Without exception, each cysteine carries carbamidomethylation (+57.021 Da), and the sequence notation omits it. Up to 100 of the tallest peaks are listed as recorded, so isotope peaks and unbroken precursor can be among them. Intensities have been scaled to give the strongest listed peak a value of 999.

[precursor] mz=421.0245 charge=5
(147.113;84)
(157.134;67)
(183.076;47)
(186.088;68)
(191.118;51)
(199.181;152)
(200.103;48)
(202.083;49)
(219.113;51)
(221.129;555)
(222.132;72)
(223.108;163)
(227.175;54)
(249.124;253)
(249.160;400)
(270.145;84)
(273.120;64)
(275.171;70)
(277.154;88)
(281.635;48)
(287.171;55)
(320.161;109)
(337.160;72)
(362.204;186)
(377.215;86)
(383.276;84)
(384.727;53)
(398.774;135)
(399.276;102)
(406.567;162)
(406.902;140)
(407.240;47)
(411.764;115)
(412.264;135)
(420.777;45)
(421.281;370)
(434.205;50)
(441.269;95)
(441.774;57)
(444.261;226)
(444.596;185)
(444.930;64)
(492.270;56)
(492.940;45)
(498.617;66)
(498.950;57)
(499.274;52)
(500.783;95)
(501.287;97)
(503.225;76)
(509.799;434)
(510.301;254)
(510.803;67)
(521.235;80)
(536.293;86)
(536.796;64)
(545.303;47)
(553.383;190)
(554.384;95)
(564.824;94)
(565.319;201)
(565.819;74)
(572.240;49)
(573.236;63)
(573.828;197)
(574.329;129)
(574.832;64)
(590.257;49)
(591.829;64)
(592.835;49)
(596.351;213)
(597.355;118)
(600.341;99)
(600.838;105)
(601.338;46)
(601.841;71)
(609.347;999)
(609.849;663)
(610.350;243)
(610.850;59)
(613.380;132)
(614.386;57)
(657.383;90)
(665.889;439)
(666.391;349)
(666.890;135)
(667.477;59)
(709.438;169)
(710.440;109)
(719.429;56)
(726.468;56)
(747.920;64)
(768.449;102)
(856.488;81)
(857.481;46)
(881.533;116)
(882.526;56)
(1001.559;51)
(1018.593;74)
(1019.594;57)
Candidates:
1. TFANSSYLAQHIRIHSGAK [99%]
Modified residues: none
Monoisotopic mass: 2100.0865 Da
Error: -0.2 ppm
Observed mass: 2100.086 Da
Annotated peaks:
| m/z | ion |
|---|---|
| 147.11 | y1+ |
| 186.09 | int(AN) |
| 191.12 | int(FA-CO) |
| 200.10 | int(AQ) |
| 202.08 | int(NS) |
| 219.11 | int(FA) |
| 221.13 | a2+ |
| 222.13 | a2+ isotope |
| 249.12 | b2+ |
| 249.16 | int(YL-CO) |
| 273.12 | int(ANS) |
| 275.17 | y3+ |
| 277.15 | int(YL) |
| 320.16 | b3+ |
| 337.16 | int(AQH) |
| 362.20 | y4+ |
| 383.28 | int(IRI) |
| 384.73 | y7++ |
| 406.57 | y11+++ |
| 406.90 | y11+++ isotope |
| 407.24 | y11+++ 2nd isotope |
| 434.21 | b4+ |
| 441.27 | y8++ |
| 441.77 | y8++ isotope |
| 444.26 | y12+++ |
| 444.60 | y12+++ isotope |
| 444.93 | y12+++ 2nd isotope |
| 498.62 | y13+++ |
| 498.95 | y13+++ isotope |
| 501.29 | y9-NH3++ |
| 503.23 | b5-H2O+ |
| 509.80 | y9++ |
| 510.30 | y9++ isotope |
| 510.80 | y9++ 2nd isotope |
| 521.24 | b5+ |
| 564.82 | y10-H2O++ |
| 565.32 | y10-NH3++ |
| 565.82 | y10-NH3++ isotope |
| 573.83 | y10++ |
| 574.33 | y10++ isotope |
| 574.83 | y10++ 2nd isotope |
| 590.26 | b6-H2O+ |
| 600.34 | y11-H2O++ |
| 600.84 | y11-NH3++ |
| 601.34 | y11-NH3++ isotope |
| 609.35 | y11++ |
| 609.85 | y11++ isotope |
| 610.35 | y11++ 2nd isotope |
| 610.85 | y11++ 3rd isotope |
| 657.38 | y12-NH3++ |
| 665.89 | y12++ |
| 666.39 | y12++ isotope |
| 666.89 | y12++ 2nd isotope |
| 768.45 | y7+ |
| 881.53 | y8+ |
| 1001.56 | y9-NH3+ |
| 1018.59 | y9+ |
| 1019.59 | y9+ isotope |

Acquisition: Organism of origin: Homo sapiens. Experimental condition: strain: U2OS; treatment: hydroxyurea; time: 24 h; extract: His10-SUMO-2 conjugate purification (denaturing). Peptides were produced with trypsin as the protease. Fragmented using HCD.